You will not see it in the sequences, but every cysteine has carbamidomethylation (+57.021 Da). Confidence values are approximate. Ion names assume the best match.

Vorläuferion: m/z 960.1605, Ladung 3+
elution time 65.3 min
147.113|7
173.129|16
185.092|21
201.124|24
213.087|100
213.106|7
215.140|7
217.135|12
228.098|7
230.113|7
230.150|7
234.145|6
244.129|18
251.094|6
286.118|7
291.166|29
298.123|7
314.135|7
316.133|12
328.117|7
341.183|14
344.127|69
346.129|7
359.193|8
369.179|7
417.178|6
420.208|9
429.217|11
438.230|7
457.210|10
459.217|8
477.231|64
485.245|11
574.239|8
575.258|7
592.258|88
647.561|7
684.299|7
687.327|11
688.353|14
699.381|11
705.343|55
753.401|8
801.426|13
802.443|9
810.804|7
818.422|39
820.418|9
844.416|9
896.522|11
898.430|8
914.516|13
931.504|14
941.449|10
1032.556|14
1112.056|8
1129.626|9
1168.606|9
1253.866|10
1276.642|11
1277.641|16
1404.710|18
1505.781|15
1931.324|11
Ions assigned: 147.113 is y1 +K, 234.145 is y2 +S, 291.166 is y3 +G, 420.208 is y4 +E, 477.231 is y5 +G, 592.258 is y6 +N[Deamidated], 705.343 is y7 +L, 818.422 is y8 +I, 931.504 is y9 +I, 1032.556 is y10 +T, 1276.642 is y12 +ED, 1404.710 is y13 +K, 1505.781 is y14 +T, 201.124 is b2 +VT, 459.217 is y5-H2O, 230.113 is y5-H2O^2+, 574.239 is y6-H2O, 687.327 is y7-H2O, 801.426 is y15-NH3^2+, 941.449 is b10-H2O, 173.129 is a2, 185.092 is internal-PD-CO, 213.087 is internal-PD, 215.140 is internal-IT, 230.150 is internal-TK, 314.135 is internal-TPD, 341.183 is internal-TKE-H2O, 344.127 is internal-PDM, 359.193 is internal-TKE, 417.178 is internal-DMLG, 457.210 is internal-PDML, 1277.641 is y12 13C
Leading candidate: VTPDMLGSTGSITITKEDTIILN[Deamidated]GEGSK (0.99)
PTMs: deamidation on N23
Calculated monoisotopic mass: 2877.4529 Da
Mass error: +2.4 ppm
Share of listed intensity explained: 72%
Backbone bonds with an ion: 14 of 27
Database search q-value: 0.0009
Species: Madurella mycetomatis
Stretches of unproven order: V1-T2, P3-I14, E17-D18

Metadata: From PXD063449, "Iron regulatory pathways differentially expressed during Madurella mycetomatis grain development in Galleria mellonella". Species: Madurella mycetomatis. Conditions of this sample: strain: MM55; material: mycelia; treatment: iron limitation; time: 7 days; medium: iron-deplete yeast nitrogen base with glucose and glutamine, pH 6.5; extract: SDS lysate, FASP tryptic digest. Protease used: trypsin. The fragmentation method was HCD, and the measurements were made on Q Exactive.